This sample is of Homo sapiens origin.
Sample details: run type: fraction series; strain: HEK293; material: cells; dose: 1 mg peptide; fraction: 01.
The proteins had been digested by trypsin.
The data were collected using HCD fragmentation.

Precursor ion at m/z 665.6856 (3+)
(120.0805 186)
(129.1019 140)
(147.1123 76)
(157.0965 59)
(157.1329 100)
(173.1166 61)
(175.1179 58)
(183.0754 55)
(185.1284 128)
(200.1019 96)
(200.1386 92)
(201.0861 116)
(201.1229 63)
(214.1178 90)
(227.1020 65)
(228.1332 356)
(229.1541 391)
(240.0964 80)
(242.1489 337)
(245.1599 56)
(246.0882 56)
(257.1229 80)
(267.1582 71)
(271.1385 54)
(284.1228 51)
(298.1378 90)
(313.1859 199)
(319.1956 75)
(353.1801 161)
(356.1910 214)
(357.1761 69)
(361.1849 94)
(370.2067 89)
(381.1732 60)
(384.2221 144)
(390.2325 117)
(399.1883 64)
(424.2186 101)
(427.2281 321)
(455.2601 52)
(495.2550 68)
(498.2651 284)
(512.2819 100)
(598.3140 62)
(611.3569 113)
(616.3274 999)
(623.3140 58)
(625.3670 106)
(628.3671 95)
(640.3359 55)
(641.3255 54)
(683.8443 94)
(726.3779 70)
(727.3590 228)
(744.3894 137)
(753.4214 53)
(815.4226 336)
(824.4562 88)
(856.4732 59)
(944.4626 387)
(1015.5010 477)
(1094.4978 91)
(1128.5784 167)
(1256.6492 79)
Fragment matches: 147.1123 is y1 +K; 319.1956 is y3 +TA; 390.2325 is y4 +A; 616.3274 is y6 +PE; 744.3894 is y7 +Q; 815.4226 is y8 +A; 944.4626 is y9 +E; 1015.5010 is y10 +A; 1128.5784 is y11 +L; 1256.6492 is y12 +Q; 228.1332 is b2 +(+43.01)-AL; 356.1910 is b3 +Q; 427.2281 is b4 +A; 498.2651 is b5 +A; 129.1019 is y1-H2O; 201.1229 is y2-NH3; 598.3140 is y6-H2O; 726.3779 is y7-H2O; 727.3590 is y7-NH3; 683.8443 is y13-H2O++; 200.1386 is a2; 157.1329 is internal-AI-CO; 183.0754 is internal-AE-H2O; 185.1284 is internal-AI; 200.1019 is internal-QA; 201.0861 is internal-AE; 227.1020 is internal-PE; 242.1489 is internal-LQ; 257.1229 is internal-QQ; 271.1385 is internal-QAA; 298.1378 is internal-PEA; 313.1859 is internal-LQA; 370.2067 is internal-IQQ; 384.2221 is internal-LQAA; 399.1883 is internal-PEAT
Match: (+43.01)-ALQAAIQQLAEAQPEATAK [confident, 99%]
Calculated mass: 1994.0433 Da
Cleavages seen: 14 of 18
Observed mass: 1994.035 Da
Order not shown by the fragments: A1-L2, I6-Q7, P14-E15, T17-A18